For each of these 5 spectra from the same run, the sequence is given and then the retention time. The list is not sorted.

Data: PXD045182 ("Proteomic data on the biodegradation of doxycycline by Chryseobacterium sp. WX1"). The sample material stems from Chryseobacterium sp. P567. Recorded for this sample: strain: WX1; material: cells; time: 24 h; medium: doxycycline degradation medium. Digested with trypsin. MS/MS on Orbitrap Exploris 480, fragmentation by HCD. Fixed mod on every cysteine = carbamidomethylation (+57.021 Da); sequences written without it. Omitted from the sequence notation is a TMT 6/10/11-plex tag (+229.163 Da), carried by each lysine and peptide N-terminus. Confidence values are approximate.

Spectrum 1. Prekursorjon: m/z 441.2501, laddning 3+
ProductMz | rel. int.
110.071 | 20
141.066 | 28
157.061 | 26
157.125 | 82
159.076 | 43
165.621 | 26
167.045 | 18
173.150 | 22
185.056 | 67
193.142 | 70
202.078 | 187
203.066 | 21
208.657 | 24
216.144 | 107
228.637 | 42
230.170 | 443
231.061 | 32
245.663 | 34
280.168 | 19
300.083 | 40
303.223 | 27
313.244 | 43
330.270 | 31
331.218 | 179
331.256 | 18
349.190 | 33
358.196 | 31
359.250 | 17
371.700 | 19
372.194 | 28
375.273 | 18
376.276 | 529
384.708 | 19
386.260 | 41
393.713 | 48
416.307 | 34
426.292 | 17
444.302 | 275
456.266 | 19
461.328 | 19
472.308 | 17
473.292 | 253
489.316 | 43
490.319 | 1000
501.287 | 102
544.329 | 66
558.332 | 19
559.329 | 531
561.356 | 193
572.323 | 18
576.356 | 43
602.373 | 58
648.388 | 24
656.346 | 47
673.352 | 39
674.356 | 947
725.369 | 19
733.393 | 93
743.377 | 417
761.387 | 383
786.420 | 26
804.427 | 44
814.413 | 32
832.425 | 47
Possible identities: {"TLDDSANK": "near certain"}
Marked peaks: 376.276 (y1) | 490.319 (y2) | 245.663 (y2 2+) | 561.356 (y3) | 648.388 (y4) | 331.218 (b1) | 444.302 (b2) | 559.329 (b3) | 674.356 (b4) | 761.387 (b5) | 832.425 (b6) | 359.250 (y1-NH3) | 472.308 (y2-H2O) | 473.292 (y2-NH3) | 544.329 (y3-NH3) | 426.292 (b2-H2O) | 656.346 (b4-H2O) | 743.377 (b5-H2O) | 814.413 (b6-H2O) | 303.223 (a1) | 416.307 (a2) | 733.393 (a5) | 804.427 (a6) | 141.066 (internal-SA-H2O) | 159.076 (internal-SA) | 185.056 (internal-DS-H2O) | 203.066 (internal-DS) | 231.061 (internal-DD) | 230.170 (whole tag)
Elution time: 17.4 minutes

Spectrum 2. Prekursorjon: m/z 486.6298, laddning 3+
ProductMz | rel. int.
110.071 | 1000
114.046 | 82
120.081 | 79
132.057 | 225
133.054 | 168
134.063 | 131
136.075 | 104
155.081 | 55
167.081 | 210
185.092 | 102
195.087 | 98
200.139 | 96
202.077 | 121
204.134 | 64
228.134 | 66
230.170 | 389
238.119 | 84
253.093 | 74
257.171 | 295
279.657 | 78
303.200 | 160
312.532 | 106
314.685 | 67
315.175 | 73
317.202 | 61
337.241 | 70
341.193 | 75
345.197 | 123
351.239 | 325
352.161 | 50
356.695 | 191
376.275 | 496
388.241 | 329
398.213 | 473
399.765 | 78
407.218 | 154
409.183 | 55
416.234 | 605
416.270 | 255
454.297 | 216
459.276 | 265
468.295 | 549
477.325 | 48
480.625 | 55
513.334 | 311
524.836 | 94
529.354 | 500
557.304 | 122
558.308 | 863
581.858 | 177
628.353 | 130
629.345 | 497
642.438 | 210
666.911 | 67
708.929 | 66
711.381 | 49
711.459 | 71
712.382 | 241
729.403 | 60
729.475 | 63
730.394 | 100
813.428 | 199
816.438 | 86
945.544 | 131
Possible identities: {"SVLLSTDHK": "near certain"}
Marked peaks: 376.275 (y1) | 513.334 (y2) | 257.171 (y2 2+) | 314.685 (y3 2+) | 729.403 (y4) | 816.438 (y5) | 317.202 (b1) | 416.270 (b2) | 529.354 (b3) | 642.438 (b4) | 729.475 (b5) | 945.544 (b7) | 712.382 (y4-NH3) | 356.695 (y4-NH3 2+) | 711.459 (b5-H2O) | 480.625 (precursor-H2O 3+) | 110.071 (immonium H) | 230.170 (whole tag)
Elution time: 24.1 minutes

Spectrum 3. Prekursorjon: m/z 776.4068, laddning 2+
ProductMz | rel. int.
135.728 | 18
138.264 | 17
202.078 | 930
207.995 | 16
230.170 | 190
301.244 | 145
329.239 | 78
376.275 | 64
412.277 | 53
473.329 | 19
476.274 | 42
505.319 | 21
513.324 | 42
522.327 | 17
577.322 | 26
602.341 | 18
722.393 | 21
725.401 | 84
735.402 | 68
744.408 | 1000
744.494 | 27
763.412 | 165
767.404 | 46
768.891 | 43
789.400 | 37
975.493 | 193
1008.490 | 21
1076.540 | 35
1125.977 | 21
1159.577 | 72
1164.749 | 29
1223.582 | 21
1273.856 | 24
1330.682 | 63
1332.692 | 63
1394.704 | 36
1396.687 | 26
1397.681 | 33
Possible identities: {"VM(+15.99)TPDGGGSEK": "near certain"}
Marked peaks: 376.275 (y1) | 505.319 (y2) | 763.412 (y6) | 975.493 (y8) | 1076.540 (y9) | 1223.582 (y10) | 329.239 (b1) | 476.274 (b2) | 577.322 (b3) | 789.400 (b5) | 1159.577 (y10-CH4SO) | 412.277 (b2-CH4SO) | 513.324 (b3-CH4SO) | 725.401 (b5-CH4SO) | 301.244 (a1) | 744.408 (precursor-CH4SO 2+) | 767.404 (precursor-H2O 2+) | 230.170 (whole tag)
Elution time: 17.3 minutes

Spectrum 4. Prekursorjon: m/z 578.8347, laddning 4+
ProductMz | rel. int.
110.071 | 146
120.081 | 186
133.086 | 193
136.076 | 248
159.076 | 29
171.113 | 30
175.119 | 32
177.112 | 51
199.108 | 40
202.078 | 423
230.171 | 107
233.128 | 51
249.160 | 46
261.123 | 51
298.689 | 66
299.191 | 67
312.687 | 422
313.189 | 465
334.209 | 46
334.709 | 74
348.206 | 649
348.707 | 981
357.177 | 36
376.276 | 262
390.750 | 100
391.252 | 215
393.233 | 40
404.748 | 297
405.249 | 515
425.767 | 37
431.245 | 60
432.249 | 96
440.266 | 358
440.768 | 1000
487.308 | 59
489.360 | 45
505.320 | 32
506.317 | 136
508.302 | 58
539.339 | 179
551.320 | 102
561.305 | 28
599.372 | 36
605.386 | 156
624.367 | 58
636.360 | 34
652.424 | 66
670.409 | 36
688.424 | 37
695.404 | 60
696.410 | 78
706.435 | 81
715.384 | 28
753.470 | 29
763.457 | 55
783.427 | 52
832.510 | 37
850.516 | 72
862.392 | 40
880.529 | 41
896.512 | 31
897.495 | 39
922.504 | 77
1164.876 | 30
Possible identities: {"YIVTTDAQLDIPTLYK": "near certain"}
Marked peaks: 376.276 (y1) | 539.339 (y2) | 652.424 (y3) | 753.470 (y4) | 850.516 (y5) | 425.767 (y5 2+) | 393.233 (b1) | 506.317 (b2) | 605.386 (b3) | 706.435 (b4) | 922.504 (b6) | 832.510 (y5-H2O) | 688.424 (b4-H2O) | 136.076 (immonium Y) | 230.171 (whole tag)
Elution time: 41.9 minutes

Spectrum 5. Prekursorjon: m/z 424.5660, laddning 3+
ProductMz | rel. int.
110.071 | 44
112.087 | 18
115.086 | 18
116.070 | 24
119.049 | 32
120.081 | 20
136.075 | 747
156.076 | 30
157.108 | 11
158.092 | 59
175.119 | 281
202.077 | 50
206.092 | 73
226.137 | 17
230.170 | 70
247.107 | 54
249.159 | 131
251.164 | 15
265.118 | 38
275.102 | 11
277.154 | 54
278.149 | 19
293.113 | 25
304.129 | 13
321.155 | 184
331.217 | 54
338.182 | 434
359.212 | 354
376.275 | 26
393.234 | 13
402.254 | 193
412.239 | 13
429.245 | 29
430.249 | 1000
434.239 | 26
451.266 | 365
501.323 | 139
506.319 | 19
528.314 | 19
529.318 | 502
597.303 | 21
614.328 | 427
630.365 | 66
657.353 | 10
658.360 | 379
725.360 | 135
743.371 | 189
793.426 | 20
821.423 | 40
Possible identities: {"EAVEYIYR": "near certain"}
Marked peaks: 175.119 (y1) | 338.182 (y2) | 451.266 (y3) | 226.137 (y3 2+) | 614.328 (y4) | 743.371 (y5) | 359.212 (b1) | 430.249 (b2) | 529.318 (b3) | 658.360 (b4) | 821.423 (b5) | 157.108 (y1-H2O) | 158.092 (y1-NH3) | 321.155 (y2-NH3) | 434.239 (y3-NH3) | 597.303 (y4-NH3) | 725.360 (y5-H2O) | 412.239 (b2-H2O) | 331.217 (a1) | 402.254 (a2) | 501.323 (a3) | 630.365 (a4) | 793.426 (a5) | 249.159 (internal-YI-CO) | 265.118 (internal-EY-CO) | 275.102 (internal-EY-H2O) | 277.154 (internal-YI) | 293.113 (internal-EY) | 112.087 (immonium R-NH3) | 136.075 (immonium Y) | 230.170 (whole tag)
Elution time: 26.8 minutes